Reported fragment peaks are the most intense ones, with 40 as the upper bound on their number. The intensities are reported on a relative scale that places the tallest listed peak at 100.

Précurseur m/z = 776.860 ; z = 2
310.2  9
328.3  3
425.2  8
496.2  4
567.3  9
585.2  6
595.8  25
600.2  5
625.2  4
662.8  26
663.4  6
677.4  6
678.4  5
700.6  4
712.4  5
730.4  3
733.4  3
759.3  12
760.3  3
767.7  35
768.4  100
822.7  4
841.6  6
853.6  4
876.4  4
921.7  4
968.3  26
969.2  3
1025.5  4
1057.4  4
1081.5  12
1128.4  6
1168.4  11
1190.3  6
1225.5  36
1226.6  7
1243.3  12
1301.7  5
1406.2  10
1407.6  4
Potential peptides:
1. DLVGSIDNNEADYK [confident]
PTMs: none
Monoisotopic mass: 1551.7053 Da
Source protein: Alpha-glucosidase (SAMN02745229_02120, A0A1M5ZCK1)
Taxon: Butyrivibrio fibrisolvens
Measured neutral mass: 1551.705 Da
Stretches of unproven order: D1-L2, D7-N9
Fragment annotation: 425.2 = y_3, 496.2 = y_4, 625.2 = y_5, 968.3 = y_8, 1081.5 = y_9, 1168.4 = y_10, 1225.5 = y_11, 662.8 = y_12 2+, 328.3 = b_3, 585.2 = b_6, 1057.4 = b_10, 1128.4 = b_11, 1243.3 = b_12, 1406.2 = b_13, 567.3 = b_6-H2O, 310.2 = y_2 or b_3-H2O, 767.7 = precursor-H2O 2+, 969.2 = y_8 isotope, 1226.6 = y_11 isotope

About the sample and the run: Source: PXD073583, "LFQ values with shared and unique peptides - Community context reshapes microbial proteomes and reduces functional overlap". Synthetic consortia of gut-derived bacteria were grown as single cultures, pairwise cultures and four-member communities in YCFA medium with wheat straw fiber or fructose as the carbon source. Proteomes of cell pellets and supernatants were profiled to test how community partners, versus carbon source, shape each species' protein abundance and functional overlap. The sample: medium: YCFA medium. The protease here was trypsin. The fragmentation method was CID. Fragments were measured at unit resolution, so match them within 0.5 m/z.